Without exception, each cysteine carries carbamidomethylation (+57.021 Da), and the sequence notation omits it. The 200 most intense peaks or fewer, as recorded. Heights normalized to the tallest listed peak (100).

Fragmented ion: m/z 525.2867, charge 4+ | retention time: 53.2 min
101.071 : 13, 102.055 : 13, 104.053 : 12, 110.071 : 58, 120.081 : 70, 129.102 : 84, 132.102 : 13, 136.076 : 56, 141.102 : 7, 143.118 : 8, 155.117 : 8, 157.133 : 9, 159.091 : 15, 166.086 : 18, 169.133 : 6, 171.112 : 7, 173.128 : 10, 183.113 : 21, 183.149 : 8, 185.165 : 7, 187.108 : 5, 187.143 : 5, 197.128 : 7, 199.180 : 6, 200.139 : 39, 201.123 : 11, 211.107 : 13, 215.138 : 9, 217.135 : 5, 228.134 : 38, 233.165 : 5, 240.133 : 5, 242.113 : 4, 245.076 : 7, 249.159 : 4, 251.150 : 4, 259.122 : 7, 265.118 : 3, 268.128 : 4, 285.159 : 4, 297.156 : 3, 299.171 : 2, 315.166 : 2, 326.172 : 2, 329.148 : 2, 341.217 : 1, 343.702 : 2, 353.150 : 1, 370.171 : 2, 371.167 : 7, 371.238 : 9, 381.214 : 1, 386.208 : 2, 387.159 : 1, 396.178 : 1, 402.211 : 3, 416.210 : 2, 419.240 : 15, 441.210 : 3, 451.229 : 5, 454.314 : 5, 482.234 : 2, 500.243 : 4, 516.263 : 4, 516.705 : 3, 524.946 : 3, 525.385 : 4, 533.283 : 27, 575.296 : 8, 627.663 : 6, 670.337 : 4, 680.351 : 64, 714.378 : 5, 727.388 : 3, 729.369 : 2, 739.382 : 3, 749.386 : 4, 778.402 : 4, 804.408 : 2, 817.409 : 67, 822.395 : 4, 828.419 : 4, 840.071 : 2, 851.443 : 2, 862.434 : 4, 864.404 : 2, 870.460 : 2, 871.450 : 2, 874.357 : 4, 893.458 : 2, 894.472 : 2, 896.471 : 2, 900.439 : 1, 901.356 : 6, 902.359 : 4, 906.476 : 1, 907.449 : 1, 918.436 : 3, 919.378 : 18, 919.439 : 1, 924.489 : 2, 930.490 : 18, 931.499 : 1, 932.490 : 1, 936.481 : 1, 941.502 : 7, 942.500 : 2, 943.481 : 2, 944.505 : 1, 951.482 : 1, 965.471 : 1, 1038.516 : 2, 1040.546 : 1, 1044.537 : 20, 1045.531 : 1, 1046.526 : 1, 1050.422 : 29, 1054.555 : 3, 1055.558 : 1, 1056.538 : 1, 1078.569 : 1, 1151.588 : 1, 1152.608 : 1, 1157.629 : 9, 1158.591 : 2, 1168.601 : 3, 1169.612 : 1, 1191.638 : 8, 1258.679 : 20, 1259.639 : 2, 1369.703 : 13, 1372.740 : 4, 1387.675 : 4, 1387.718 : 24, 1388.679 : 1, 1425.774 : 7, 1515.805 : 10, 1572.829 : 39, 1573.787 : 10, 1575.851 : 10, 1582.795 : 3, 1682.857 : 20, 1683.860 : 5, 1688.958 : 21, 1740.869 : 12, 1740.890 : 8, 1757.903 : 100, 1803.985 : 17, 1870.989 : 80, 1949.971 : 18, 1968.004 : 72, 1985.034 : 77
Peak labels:
imm(Q) 101.071
imm(E) 102.055
imm(H) 110.071
imm(F) 120.081
int. LG-CO 143.118
y1 166.086
int. LG 171.112
int. TL-CO 187.143
int. TL-H2O 197.128
a2 200.139
b2-NH3 211.107
int. TL 215.138
b2 228.134
int. LH 251.150
int. GKE-H2O 297.156
int. LGQ 299.171
int. GKE 315.166
b3 341.217
b4-NH3 381.214
y3-NH3 402.211
y3 419.240
y4 533.283
y5 680.351
y13-NH3++ 778.402
y6 817.409
y15-H2O++ 870.460
y7 930.490
y7 13C 931.499
b9 941.502
b9 13C 942.500
y8 1044.537
y8 13C 1045.531
y9 1157.629
y10 1258.679
y11-H2O 1369.703
y11 1387.718
y12 1515.805
y13 1572.829
y15-NH3 1740.890
y15 1757.903
y16 1870.989
y17-NH3 1968.004
y17 1985.034
Best match: INLGQGKETLNLHFNPRF
Probability correct: 99%
Close rivals: none close
PTMs: none | Formula: C95H148N28O26 | Explained intensity: 59% | Backbone bonds with an ion: 15 of 17 | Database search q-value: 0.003 | Protein match: Galectin-2 (Lgals2, Q9CQW5) | Position in protein: 33-50 | Species: Mus musculus | Measured neutral mass: 2097.118 Da

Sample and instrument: organism=Mus musculus. Protease: none. Spectrometer: Q Exactive.